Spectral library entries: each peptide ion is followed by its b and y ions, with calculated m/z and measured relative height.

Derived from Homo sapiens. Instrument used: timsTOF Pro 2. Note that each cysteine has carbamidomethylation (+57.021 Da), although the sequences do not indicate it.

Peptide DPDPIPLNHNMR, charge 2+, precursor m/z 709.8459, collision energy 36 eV
(213.087 31) = b2+
(328.114 8) = b3+
(420.202 25) = y3+
(425.167 59) = b4+
(538.251 67) = b5+
(557.261 7) = y4+
(635.304 7) = b6+
(671.304 47) = y5+
(784.388 28) = y6+
(881.441 100) = y7+
(994.525 30) = y8+
(1091.578 16) = y9+
(1206.605 7) = y10+

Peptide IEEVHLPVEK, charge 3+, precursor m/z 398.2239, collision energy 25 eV
(361.713 72) = y6++
(372.177 100) = b3+
(411.248 96) = y7++
(472.277 53) = y4+
(540.290 65) = y9++
(585.361 78) = y5+
(608.304 37) = b5+
(722.420 13) = y6+
(821.488 13) = y7+

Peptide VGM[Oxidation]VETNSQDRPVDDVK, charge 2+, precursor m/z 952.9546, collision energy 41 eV
(361.208 52) = y3+
(403.201 32) = b4+
(476.235 100) = y4+
(532.244 57) = b5+
(828.457 12) = y7+
(943.484 25) = y8+
(1077.452 13) = b10+
(1158.575 37) = y10+

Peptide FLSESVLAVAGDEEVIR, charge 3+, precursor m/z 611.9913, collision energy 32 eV
(261.160 56) = b2+
(288.203 40) = y2+
(444.725 46) = y8++
(477.234 43) = b4+
(516.314 71) = y4+
(564.266 100) = b5+
(645.357 43) = y5+
(663.335 33) = b6+
(760.384 49) = y6+
(776.419 33) = b7+
(817.405 78) = y7+
(847.456 71) = b8+
(888.442 90) = y8+
(987.511 32) = y9+
(1058.548 43) = y10+

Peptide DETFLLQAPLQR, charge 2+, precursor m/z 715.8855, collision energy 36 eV
(245.077 43) = b2+
(346.124 72) = b3+
(493.193 54) = b4+
(513.314 100) = y4+
(584.352 87) = y5+
(606.277 52) = b5+
(712.410 87) = y6+
(719.361 21) = b6+
(825.494 52) = y7+
(918.457 21) = b8+
(938.578 35) = y8+
(1085.647 21) = y9+
(1186.694 8) = y10+

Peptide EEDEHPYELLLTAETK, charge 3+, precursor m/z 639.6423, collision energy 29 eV
(248.160 45) = y2+
(331.690 54) = y6++
(374.119 39) = b3+
(377.203 43) = y3+
(388.232 39) = y7++
(444.774 28) = y8++
(448.240 37) = y4+
(515.193 50) = b8++
(549.288 73) = y5+
(571.735 46) = b9++
(628.278 34) = b10++
(639.353 25) = y11++
(640.221 10) = b5+
(662.372 100) = y6+
(684.820 44) = b11++
(772.404 18) = y13++
(775.456 24) = y7+
(829.917 34) = y14++
(888.540 47) = y8+
(894.439 36) = y15++
(1029.380 23) = b8+
(1142.464 10) = b9+
(1255.548 10) = b10+

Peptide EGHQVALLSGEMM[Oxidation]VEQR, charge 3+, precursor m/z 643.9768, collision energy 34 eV
(303.178 50) = y2+
(324.130 56) = b3+
(405.186 69) = y6++
(432.220 58) = y3+
(452.189 60) = b4+
(496.762 70) = b10++
(498.218 47) = y8++
(531.289 53) = y4+
(541.734 50) = y9++
(551.257 41) = b5+
(561.283 83) = b11++
(622.294 100) = b6+
(678.324 28) = y5+
(735.378 56) = b7+
(809.364 12) = y6+
(814.376 15) = b15++
(848.462 31) = b8+
(938.407 27) = y7+
(995.428 45) = y8+
(1082.460 33) = y9+

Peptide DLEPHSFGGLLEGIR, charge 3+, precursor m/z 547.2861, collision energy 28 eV
(294.179 57) = y5++
(345.224 36) = y3+
(442.201 27) = b8++
(474.267 100) = y4+
(587.351 57) = y5+
(592.273 79) = b5+
(593.322 36) = y11++
(641.849 78) = y12++
(679.305 52) = b6+
(700.435 15) = y6+
(706.370 11) = y13++
(757.457 26) = y7+
(814.478 12) = y8+
(826.373 33) = b7+
(883.394 58) = b8+
(940.416 76) = b9+
(961.547 27) = y9+
(1048.579 38) = y10+
(1053.500 28) = b10+

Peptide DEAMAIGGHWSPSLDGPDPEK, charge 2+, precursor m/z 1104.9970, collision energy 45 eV
(316.114 56) = b3+
(373.208 74) = y3+
(447.154 69) = b4+
(518.192 44) = b5+
(631.276 11) = b6+
(642.309 100) = y6+
(688.297 60) = b7+
(745.319 35) = b8+
(757.336 44) = y7+
(870.420 15) = y8+
(882.377 48) = b9+
(957.452 39) = y9+
(1141.537 12) = y11+
(1327.616 33) = y12+

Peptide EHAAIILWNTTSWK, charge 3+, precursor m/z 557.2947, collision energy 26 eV
(267.109 54) = b2+
(318.179 61) = b6++
(333.192 70) = y2+
(338.146 13) = b3+
(374.721 71) = b7++
(409.183 75) = b4+
(420.224 59) = y3+
(461.725 86) = y7++
(467.761 31) = b8++
(518.267 68) = y8++
(521.272 40) = y4+
(522.267 74) = b5+
(524.782 31) = b9++
(622.320 44) = y5+
(635.351 83) = b6+
(736.362 100) = y6+
(748.435 26) = b7+
(922.442 56) = y7+
(934.515 52) = b8+
(1035.526 24) = y8+
(1250.653 28) = b11+

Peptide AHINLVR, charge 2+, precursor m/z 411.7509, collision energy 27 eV
(209.103 29) = b2+
(274.187 12) = y2+
(322.187 24) = b3+
(387.271 25) = y3+
(436.230 23) = b4+
(501.314 87) = y4+
(549.314 22) = b5+
(614.398 100) = y5+
(751.457 26) = y6+

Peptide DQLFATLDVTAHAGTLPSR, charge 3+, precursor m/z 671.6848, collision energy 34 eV
(244.093 42) = b2+
(357.177 20) = b3+
(359.204 74) = y3+
(419.730 38) = y8++
(455.249 16) = y9++
(472.288 16) = y4+
(504.245 14) = b4+
(505.773 17) = y10++
(555.307 22) = y11++
(573.336 18) = y5+
(575.282 13) = b5+
(612.820 31) = y12++
(630.357 22) = y6+
(669.362 26) = y13++
(676.330 20) = b6+
(701.394 30) = y7+
(719.886 100) = y14++
(755.405 56) = y15++
(827.925 28) = b16++
(828.939 19) = y16++
(838.453 23) = y8+
(885.481 23) = y17++
(909.490 15) = y9+
(1010.538 14) = y10+